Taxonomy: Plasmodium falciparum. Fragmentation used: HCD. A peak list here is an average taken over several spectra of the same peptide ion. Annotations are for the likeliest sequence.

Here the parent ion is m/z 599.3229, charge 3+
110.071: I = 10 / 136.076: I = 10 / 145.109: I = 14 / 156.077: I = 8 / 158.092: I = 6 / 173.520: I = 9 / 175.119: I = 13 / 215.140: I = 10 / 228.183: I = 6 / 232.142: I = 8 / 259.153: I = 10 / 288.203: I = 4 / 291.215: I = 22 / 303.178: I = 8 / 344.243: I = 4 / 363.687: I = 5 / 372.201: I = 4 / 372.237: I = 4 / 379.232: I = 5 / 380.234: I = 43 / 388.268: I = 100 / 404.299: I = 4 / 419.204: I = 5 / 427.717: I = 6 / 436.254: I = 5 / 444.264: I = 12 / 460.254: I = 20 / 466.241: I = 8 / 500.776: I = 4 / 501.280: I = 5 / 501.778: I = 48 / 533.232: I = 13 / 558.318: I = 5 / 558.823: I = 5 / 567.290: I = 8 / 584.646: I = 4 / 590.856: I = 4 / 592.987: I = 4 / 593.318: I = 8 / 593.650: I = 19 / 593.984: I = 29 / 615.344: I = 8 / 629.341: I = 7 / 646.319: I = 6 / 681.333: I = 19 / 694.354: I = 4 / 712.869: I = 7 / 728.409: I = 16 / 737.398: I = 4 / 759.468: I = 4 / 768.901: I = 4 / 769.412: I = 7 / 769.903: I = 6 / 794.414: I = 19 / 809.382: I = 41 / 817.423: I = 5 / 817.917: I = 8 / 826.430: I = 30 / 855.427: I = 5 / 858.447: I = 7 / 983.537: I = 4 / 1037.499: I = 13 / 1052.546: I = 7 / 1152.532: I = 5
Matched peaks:
136.076 imm(Y)
145.109 cleaved tag
158.092 y1-NH3
175.119 y1
259.153 b1
303.178 y3
344.243 a2
372.237 b2
380.234 b4²⁺
444.264 b5²⁺
466.241 y4
501.778 b6²⁺
558.318 b7²⁺
558.823 b7²⁺+i
567.290 y5
593.318 parent-H2O³⁺
593.650 parent-NH3³⁺
593.984 parent-NH3³⁺+i
615.344 b8²⁺
681.333 y6
712.869 y11²⁺
759.468 b4
769.412 y12²⁺
769.903 y12²⁺+i
794.414 y7
1037.499 y9
1152.532 y10
Likeliest peptide: [+144.1021]-NIK[+144.1021]DQDLNTYGAR
Probability correct: 99%
Modified residues: an iTRAQ 4-plex tag on the N-terminus and an iTRAQ 4-plex tag on K3
Theoretical neutral mass: 1794.9468 Da
Explained intensity: 46%